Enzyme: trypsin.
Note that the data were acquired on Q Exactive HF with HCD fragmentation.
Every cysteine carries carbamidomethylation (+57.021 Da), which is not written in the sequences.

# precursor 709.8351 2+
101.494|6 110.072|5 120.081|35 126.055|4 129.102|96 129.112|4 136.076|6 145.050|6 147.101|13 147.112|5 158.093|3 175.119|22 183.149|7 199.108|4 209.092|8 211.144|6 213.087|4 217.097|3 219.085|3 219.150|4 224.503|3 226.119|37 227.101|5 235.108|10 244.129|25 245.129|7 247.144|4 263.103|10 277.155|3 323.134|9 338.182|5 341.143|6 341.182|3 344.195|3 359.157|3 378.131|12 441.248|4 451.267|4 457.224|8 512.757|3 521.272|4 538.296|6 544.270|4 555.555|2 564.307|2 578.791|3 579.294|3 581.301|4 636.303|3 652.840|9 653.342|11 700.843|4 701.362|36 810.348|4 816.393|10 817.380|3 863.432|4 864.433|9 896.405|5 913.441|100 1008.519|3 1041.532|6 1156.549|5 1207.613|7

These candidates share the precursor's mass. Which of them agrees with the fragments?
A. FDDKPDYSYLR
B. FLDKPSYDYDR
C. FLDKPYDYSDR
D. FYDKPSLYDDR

A

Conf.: almost certain
Fragment ions: {"y1": 175.12, "y3": 451.27, "y4": 538.30, "y5": 701.36, "y6": 816.39, "y7": 913.44, "y7 2+": 457.22, "y8": 1041.53, "y8 2+": 521.27, "y9 2+": 578.79, "y10 2+": 636.30, "b2": 263.10, "b3": 378.13, "y1-NH3": 158.09, "y7-NH3": 896.41, "y8-NH3 2+": 512.76, "a2": 235.11, "PD internal": 213.09, "DK internal": 244.13, "YL internal": 277.16, "DKP internal": 341.18, "DDK internal": 359.16, "imm. F": 120.08, "imm. R": 129.11, "imm. Y": 136.08, "y9 2+ M+1": 579.29}